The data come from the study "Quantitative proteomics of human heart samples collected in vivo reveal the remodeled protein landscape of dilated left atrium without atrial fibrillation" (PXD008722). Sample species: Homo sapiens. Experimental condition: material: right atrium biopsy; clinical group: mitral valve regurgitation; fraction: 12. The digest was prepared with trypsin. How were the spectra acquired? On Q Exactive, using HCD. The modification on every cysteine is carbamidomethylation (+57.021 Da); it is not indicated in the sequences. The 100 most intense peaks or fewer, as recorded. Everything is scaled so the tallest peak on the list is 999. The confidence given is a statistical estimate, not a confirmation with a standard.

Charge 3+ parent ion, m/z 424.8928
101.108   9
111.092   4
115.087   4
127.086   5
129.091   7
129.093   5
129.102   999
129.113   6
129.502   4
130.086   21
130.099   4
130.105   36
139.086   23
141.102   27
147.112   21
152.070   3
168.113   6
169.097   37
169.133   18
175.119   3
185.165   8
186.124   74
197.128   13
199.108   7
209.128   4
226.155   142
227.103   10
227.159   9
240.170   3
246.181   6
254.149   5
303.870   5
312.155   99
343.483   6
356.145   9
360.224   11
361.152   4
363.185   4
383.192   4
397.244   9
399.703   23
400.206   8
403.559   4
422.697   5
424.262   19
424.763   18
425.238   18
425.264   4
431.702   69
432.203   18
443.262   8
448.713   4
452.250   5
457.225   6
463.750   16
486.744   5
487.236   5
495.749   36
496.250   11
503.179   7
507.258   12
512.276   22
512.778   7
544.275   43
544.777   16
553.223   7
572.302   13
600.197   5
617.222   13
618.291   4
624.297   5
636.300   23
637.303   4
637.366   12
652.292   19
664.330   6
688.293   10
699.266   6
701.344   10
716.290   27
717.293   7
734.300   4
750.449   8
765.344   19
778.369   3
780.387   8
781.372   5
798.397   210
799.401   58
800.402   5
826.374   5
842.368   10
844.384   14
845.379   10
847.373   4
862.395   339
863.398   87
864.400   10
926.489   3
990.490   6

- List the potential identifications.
  GKPKPEEM[Oxidation]NVK [0.99]

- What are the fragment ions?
  101.108  imm. K
129.102  y(1)-H2O+
130.086  y(1)-NH3+
147.112  y(1)+
168.113  b(2)-H2O+
169.097  b(2)-NH3+
186.124  b(2)+
246.181  y(2)+
356.145  int(PEE)
360.224  y(3)+
361.152  int(M[Oxidation]NV)
363.185  y(9)+++
399.703  y(7)-CH4SO++
400.206  y(7)-CH4SO++ isotope
403.559  p-CH4SO+++
422.697  y(7)-H2O++
431.702  y(7)++
432.203  y(7)++ isotope
443.262  y(4)-CH4SO+
448.713  b(8)-NH3++
452.250  int(PKPE)
457.225  b(8)++
463.750  y(8)-CH4SO++
486.744  y(8)-H2O++
487.236  y(8)-NH3++
495.749  y(8)++
496.250  y(8)++ isotope
503.179  int(PEEM[Oxidation])
507.258  y(4)+
512.276  y(9)-CH4SO++
512.778  y(9)-CH4SO++ isotope
544.275  y(9)++
544.777  y(9)++ isotope
572.302  y(5)-CH4SO+
617.222  int(PEEM[Oxidation]N)
618.291  y(5)-H2O+
636.300  y(5)+
637.303  y(5)+ isotope
637.366  b(6)+
701.344  y(6)-CH4SO+
716.290  int(PEEM[Oxidation]NV)
717.293  int(PEEM[Oxidation]NV) isotope
765.344  y(6)+
798.397  y(7)-CH4SO+
799.401  y(7)-CH4SO+ isotope
800.402  y(7)-CH4SO+ 2nd isotope
844.384  y(7)-H2O+
862.395  y(7)+
863.398  y(7)+ isotope
864.400  y(7)+ 2nd isotope
926.489  y(8)-CH4SO+
990.490  y(8)+